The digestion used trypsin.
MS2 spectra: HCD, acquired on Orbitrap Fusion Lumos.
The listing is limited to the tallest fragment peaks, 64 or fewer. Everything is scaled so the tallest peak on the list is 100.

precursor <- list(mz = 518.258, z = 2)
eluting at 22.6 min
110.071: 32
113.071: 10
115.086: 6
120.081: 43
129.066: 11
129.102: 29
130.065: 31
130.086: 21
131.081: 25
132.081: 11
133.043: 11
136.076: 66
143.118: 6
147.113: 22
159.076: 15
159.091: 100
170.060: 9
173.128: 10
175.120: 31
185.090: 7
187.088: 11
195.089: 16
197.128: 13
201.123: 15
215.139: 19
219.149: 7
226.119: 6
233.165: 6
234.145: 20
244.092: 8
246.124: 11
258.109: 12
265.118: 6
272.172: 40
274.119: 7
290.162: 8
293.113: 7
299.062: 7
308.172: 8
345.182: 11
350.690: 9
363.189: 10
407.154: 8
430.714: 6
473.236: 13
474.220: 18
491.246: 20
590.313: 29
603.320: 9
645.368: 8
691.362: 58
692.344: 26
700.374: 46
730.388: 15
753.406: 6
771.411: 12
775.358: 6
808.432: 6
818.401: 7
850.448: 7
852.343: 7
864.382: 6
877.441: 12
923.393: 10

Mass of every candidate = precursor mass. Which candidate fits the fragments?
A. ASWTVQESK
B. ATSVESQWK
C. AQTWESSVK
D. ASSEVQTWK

ASWTVQESK, option A. Matched ions (b and y): 9 for A, 1 for B, 1 for C and 4 for D.

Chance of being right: 99%
Fragment annotation:
m/z 129.102: y1-H2O
m/z 130.086: y1-NH3
m/z 131.081: a2
m/z 147.113: y1
m/z 159.076: b2
m/z 159.091: immonium W
m/z 234.145: y2
m/z 246.124: y4^2
m/z 363.189: y3
m/z 430.714: y7-NH3^2
m/z 473.236: y4-H2O
m/z 474.220: y4-NH3
m/z 491.246: y4
m/z 590.313: y5
m/z 691.362: y6
m/z 877.441: y7